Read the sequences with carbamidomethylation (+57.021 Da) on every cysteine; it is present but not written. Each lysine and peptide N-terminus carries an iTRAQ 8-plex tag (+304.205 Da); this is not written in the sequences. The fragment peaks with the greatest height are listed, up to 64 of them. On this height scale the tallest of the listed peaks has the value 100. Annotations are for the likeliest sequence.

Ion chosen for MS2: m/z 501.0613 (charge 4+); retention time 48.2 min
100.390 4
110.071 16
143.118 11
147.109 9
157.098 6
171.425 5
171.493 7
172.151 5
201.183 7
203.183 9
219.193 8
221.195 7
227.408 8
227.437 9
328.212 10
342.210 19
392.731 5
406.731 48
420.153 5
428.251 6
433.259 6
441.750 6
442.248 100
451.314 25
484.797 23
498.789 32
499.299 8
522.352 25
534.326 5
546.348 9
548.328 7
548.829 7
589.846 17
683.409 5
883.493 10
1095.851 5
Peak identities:
110.071 imm. H
342.210 b3^2+
406.731 b4^2+
442.248 b5^2+
451.314 y1
498.789 b6^2+
522.352 y2
546.348 b2
548.328 b7^2+
548.829 b7^2+ 13C
589.846 b8-H2O^2+
683.409 b3
883.493 b5
Interpretation: QLHEAIVTLGLAK
Match probability: 0.99
Elemental formula: C77[13C]14H157N23[15N]2O24; Calculated monoisotopic mass: 2000.2244 Da; Precursor error: -4.1 ppm; Backbone bonds with an ion: 8 of 12; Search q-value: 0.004; Protein's organism: Capra hircus; Neutral mass: 2000.216 Da

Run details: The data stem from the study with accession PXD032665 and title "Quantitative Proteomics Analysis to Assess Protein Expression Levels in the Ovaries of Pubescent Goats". Material from Capra hircus was analysed. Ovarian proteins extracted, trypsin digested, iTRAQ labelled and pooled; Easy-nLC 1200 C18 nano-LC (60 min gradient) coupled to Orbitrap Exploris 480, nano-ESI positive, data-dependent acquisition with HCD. Digestion enzyme: trypsin.